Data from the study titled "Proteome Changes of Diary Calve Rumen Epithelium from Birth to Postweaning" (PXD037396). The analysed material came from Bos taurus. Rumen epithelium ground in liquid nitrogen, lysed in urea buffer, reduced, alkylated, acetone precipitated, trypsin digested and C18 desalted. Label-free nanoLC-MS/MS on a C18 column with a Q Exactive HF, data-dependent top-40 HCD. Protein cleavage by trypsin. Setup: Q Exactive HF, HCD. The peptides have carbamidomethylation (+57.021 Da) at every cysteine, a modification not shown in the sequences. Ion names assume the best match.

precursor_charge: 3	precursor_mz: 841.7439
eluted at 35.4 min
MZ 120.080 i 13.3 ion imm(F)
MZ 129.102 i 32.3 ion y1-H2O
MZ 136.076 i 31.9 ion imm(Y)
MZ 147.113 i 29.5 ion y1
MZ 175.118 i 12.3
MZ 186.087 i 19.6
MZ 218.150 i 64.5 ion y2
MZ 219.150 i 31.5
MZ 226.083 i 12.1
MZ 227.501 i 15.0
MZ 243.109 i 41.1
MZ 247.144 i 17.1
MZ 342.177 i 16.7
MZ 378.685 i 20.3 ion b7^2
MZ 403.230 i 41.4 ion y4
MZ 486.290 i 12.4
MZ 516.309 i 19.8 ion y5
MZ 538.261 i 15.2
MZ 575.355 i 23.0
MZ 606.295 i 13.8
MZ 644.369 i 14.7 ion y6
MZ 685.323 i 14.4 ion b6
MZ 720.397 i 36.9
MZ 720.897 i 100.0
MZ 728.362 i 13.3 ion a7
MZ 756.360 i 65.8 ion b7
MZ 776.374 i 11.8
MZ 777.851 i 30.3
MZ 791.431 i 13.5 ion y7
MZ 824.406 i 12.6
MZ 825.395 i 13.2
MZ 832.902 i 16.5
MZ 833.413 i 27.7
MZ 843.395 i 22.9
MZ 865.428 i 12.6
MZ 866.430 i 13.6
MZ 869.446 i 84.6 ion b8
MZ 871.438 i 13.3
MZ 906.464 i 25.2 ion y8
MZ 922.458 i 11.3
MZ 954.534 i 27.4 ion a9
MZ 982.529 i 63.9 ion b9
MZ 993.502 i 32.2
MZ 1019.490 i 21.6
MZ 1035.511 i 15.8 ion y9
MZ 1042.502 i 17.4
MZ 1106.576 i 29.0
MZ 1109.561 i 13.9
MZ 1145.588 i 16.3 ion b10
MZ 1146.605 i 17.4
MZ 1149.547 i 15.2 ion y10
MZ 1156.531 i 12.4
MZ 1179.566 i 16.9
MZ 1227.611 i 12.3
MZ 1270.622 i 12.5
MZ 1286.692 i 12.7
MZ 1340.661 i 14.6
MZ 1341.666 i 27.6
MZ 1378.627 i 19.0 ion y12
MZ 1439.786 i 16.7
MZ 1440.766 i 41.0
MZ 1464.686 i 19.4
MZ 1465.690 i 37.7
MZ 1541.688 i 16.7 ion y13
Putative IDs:
1. TSRPENAIIYNN(deam)NEDFQIGQAK, 0.45
2. TSRPENAIIYN(deam)NNEDFQIGQAK, 0.45
3. TSRPENAIIYNNNEDFQIGQAK selected as M+1, 0.05
Source protein: Transketolase (TKT, A7Z014)
Residues: 472-493
Species: Bos taurus
Observed mass: 2522.210 Da